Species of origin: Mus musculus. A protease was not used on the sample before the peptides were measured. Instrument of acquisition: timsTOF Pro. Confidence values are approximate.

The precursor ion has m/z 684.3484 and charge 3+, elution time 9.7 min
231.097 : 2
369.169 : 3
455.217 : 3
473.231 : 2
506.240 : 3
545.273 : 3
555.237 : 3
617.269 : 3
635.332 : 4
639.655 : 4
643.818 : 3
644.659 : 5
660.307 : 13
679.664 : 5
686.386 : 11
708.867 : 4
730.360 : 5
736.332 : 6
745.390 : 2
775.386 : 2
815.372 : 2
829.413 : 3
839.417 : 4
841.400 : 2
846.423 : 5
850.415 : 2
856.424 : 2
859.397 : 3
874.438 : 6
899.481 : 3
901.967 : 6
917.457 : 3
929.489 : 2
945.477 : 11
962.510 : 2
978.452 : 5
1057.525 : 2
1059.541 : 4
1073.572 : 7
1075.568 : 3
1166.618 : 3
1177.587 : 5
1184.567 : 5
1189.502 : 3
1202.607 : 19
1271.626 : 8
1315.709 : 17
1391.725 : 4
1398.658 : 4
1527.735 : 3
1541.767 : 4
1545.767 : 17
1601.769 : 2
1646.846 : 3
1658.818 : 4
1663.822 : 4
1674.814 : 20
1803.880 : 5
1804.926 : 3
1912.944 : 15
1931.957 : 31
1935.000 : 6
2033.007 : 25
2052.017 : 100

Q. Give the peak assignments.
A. 506.240 = y4+, 736.332 = y6+, 978.452 = y8+, 1177.587 = y10+, 1391.725 = y12+, 660.307 = b5+, 874.438 = b7+, 945.477 = b8+, 1073.572 = b9+, 1202.607 = b10+, 1315.709 = b11+, 708.867 = b12++, 1545.767 = b13+, 1674.814 = b14+, 901.967 = b15++, 1931.957 = b16+, 231.097 = y2-H2O+, 617.269 = y5-H2O+, 545.273 = y9-NH3++, 856.424 = b7-H2O+, 829.413 = b14-NH3++

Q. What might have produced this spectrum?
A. REKMDLTAKELTEEKET, probability 99%